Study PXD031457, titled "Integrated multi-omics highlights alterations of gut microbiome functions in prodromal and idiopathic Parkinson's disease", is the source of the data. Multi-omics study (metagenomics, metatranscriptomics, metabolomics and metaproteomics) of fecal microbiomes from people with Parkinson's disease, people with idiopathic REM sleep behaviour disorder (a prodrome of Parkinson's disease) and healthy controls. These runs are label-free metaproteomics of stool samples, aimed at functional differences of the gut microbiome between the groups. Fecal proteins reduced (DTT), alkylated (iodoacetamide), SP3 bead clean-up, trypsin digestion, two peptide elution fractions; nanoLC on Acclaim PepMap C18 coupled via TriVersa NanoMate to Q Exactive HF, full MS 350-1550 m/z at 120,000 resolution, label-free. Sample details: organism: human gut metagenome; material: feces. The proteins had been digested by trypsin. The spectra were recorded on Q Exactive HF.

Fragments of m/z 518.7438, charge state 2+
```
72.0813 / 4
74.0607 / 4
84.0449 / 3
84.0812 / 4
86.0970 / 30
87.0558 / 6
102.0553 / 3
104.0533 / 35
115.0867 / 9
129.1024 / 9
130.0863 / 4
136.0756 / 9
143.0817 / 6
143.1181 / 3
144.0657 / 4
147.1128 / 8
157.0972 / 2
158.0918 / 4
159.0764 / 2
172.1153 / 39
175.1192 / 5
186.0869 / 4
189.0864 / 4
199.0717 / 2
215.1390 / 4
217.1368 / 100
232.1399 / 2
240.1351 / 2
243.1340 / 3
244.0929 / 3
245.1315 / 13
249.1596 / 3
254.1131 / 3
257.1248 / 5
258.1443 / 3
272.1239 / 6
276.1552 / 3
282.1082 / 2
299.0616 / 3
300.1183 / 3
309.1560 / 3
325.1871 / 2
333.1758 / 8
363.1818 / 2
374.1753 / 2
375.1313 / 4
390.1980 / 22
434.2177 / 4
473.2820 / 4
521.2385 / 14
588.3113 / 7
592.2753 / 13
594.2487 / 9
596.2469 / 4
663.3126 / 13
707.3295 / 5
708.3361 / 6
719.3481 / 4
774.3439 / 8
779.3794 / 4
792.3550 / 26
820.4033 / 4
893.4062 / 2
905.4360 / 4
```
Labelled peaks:
147.1128 → y1+
276.1552 → y2+
333.1758 → y3+
390.1980 → y4+
521.2385 → y5+
592.2753 → y6+
663.3126 → y7+
792.3550 → y8+
905.4360 → y9+
245.1315 → b2+
374.1753 → b3+
129.1024 → y1-H2O+
130.0863 → y1-NH3+
258.1443 → y2-H2O+
774.3439 → y8-H2O+
217.1368 → a2+
215.1390 → int. IE-CO
243.1340 → int. IE
244.0929 → int. GGE
254.1131 → int. EAA-H2O
272.1239 → int. EAA
375.1313 → int. MGGE
84.0449 → E-H2O immonium
84.0812 → K-NH3 immonium
86.0970 → L/I immonium
102.0553 → E immonium
104.0533 → M immonium
Possible sequences: {"MIEAAMGGEK": 0.99}
Mods: none; Share of listed intensity explained: 64%; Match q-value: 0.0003
Probable co-eluting peptide: AANALC(cam)AGMR (2+, m/z 517.75): b2+ 143.0817, y1+ 175.1192, b3+ 257.1248, y3+ 363.1818, y4+ 434.2177, y5+ 594.2487, y6+ 707.3295